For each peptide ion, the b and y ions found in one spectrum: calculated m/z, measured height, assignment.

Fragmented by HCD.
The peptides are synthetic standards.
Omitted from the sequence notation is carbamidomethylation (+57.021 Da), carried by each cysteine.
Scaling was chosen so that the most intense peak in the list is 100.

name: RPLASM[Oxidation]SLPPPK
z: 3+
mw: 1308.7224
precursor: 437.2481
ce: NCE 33
moz: [147.113,171.113,219.639,244.166,254.161,336.679,341.218,367.245,380.195,438.271,485.263,525.314,551.355,577.318,638.387,672.350,759.382,872.466]
abundance: [12,4,8,26,7,3,59,8,6,100,7,18,2,4,6,12,28,2]
ann: ["y(1)","y(3)²⁺","y(4)²⁺","y(2)","b(2)","b(6)²⁺","y(3)","b(3)","b(7)²⁺","y(4)","b(9)²⁺","b(5)","y(5)","y(11)²⁺","y(6)","b(6)","b(7)","b(8)"]

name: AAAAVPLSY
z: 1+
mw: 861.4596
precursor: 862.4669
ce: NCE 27
moz: [214.119,269.113,285.156,382.197,384.224,479.250,481.277,578.318,594.361,681.393]
abundance: [3,5,27,2,21,100,2,6,3,3]
ann: ["b(3)","y(2)","b(4)","y(3)","b(5)","y(4)","b(6)","y(5)","b(7)","b(8)"]

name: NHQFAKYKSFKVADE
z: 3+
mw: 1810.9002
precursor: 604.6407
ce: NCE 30
moz: [148.060,252.109,263.087,334.124,380.168,433.193,445.219,462.245,509.267,527.236,543.777,552.783,561.288,598.273,607.824,626.317,643.343,690.365,708.356,716.877,726.368,739.899,775.417,780.906,795.388,832.931,889.432,923.483,1086.547]
abundance: [63,100,39,11,24,5,8,15,29,14,12,6,12,23,7,7,10,11,18,31,15,16,16,51,50,10,6,18,6]
ann: ["y(1)","b(2)","y(2)","y(3)","b(3)","y(4)","b(7)²⁺","y(8)²⁺","b(8)²⁺","b(4)","y(9)²⁺","b(9)²⁺","y(5)","b(5)","y(10)²⁺","b(10)²⁺","y(11)²⁺","b(11)²⁺","y(6)","y(12)²⁺","b(6)","b(12)²⁺","b(13)²⁺","y(13)²⁺","y(7)","b(14)²⁺","b(7)","y(8)","y(9)"]

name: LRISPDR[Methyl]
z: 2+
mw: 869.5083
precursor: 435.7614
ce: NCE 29
moz: [189.135,270.192,304.162,379.219,383.277,401.214,470.309,488.246,601.330,682.388]
abundance: [100,16,1,11,3,14,12,31,65,85]
ann: ["y(1)","b(2)","y(2)","y(6)²⁺","b(3)","y(3)","b(4)","y(4)","y(5)","b(6)"]

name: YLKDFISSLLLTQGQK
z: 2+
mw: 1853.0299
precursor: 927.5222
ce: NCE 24
moz: [520.277,561.299,667.345,674.383,780.429,787.467,789.448,987.583,1074.615,1187.699,1293.745,1334.768,1449.795]
abundance: [40,40,40,20,60,40,100,40,80,40,20,40,40]
ann: ["b(4)","y(5)","b(5)","y(6)","b(6)","y(7)","y(14)²⁺","y(9)","y(10)","y(11)","b(11)","y(12)","y(13)"]

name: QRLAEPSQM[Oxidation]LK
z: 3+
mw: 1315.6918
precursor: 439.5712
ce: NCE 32
moz: [147.113,235.148,260.197,285.167,360.191,398.251,407.232,469.288,535.291,598.331,622.323,719.376]
abundance: [100,8,29,24,33,31,18,77,23,98,48,37]
ann: ["y(1)","b(4)²⁺","y(2)","b(2)","y(6)²⁺","b(3)","y(3)","b(4)","y(4)","b(5)","y(5)","y(6)"]

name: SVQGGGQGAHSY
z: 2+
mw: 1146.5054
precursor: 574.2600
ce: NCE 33
moz: [182.081,187.108,269.113,315.166,406.172,477.209,481.210,534.231,662.289,719.311,776.332,833.354,961.412]
abundance: [13,34,6,11,37,10,10,37,10,11,20,100,19]
ann: ["y(1)","b(2)","y(2)","b(3)","y(3)","y(4)","y(10)²⁺","y(5)","y(6)","y(7)","y(8)","y(9)","y(10)"]

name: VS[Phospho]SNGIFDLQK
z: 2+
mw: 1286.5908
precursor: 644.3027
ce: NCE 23
moz: [147.113,267.074,275.171,388.255,467.753,468.149,503.282,638.255,650.351,763.435,820.456,900.350,934.499,1021.531,1141.493,1188.530]
abundance: [24,16,15,22,3,6,28,5,100,14,30,6,14,26,4,11]
ann: ["y(1)","b(2)","y(2)","y(3)","y(8)²⁺","b(4)","y(4)","b(6)","y(5)","y(6)","y(7)","b(8)","y(8)","y(9)","b(10)","y(10)"]

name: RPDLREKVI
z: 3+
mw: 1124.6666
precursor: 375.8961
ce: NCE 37
moz: [132.102,231.170,254.161,319.690,369.188,384.212,448.259,482.272,497.793,644.409,757.493,872.520]
abundance: [44,4,18,22,100,19,68,14,3,16,2,2]
ann: ["y(1)","y(2)","b(2)","b(5)²⁺","b(3)","b(6)²⁺","b(7)²⁺","b(4)","b(8)²⁺","y(5)","y(6)","y(7)"]